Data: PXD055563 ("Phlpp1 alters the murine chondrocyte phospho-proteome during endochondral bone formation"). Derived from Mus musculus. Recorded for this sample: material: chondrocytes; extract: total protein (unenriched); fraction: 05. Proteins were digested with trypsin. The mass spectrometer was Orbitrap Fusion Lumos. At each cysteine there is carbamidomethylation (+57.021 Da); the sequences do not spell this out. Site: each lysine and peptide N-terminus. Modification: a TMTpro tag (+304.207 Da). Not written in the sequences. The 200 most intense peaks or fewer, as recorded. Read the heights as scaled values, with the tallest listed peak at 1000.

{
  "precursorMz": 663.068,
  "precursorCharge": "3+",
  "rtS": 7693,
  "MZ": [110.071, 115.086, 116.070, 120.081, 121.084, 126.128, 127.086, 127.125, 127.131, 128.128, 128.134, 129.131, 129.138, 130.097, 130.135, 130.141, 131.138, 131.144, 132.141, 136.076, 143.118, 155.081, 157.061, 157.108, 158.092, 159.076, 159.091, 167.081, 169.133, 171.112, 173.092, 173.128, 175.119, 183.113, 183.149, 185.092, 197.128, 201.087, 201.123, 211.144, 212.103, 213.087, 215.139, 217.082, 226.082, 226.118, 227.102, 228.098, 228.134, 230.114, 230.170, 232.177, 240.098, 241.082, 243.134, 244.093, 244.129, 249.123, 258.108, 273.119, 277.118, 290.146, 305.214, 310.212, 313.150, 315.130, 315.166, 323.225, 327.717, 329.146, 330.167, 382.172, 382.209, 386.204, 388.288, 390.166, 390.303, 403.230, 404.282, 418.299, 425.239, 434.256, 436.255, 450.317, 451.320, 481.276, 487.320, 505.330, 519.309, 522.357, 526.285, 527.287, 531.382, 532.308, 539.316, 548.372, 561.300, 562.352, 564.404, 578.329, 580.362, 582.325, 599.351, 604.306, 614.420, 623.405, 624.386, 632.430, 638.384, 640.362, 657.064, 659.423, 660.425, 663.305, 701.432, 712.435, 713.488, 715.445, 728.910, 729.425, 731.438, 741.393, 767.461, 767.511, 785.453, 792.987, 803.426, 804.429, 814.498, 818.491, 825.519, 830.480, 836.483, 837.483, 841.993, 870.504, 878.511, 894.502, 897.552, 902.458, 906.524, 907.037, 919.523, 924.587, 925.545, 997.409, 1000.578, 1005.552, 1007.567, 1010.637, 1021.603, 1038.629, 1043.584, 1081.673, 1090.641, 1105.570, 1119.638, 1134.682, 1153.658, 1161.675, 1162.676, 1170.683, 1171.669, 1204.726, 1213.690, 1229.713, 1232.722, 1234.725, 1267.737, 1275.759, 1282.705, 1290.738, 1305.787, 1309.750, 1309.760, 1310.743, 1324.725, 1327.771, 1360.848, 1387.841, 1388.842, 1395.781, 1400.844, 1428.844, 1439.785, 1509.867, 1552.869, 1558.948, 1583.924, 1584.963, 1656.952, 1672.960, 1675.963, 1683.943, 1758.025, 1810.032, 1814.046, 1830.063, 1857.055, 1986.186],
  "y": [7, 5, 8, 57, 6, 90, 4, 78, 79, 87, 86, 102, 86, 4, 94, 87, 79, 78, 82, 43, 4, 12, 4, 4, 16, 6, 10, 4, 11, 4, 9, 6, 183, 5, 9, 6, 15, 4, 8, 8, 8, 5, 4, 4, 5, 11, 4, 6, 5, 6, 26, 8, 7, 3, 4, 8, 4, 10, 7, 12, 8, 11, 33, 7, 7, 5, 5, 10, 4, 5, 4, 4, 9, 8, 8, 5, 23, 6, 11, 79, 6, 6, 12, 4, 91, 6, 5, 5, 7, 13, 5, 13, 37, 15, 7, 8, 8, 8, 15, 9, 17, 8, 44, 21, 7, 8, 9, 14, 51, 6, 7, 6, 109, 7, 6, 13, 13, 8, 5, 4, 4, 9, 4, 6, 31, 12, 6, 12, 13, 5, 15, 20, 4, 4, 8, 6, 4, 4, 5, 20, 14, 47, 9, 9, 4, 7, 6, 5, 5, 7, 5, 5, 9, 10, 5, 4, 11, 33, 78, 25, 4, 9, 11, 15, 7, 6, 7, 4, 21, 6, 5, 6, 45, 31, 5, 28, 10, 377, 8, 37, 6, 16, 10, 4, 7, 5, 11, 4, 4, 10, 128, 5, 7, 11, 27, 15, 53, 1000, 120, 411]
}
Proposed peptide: no reliable match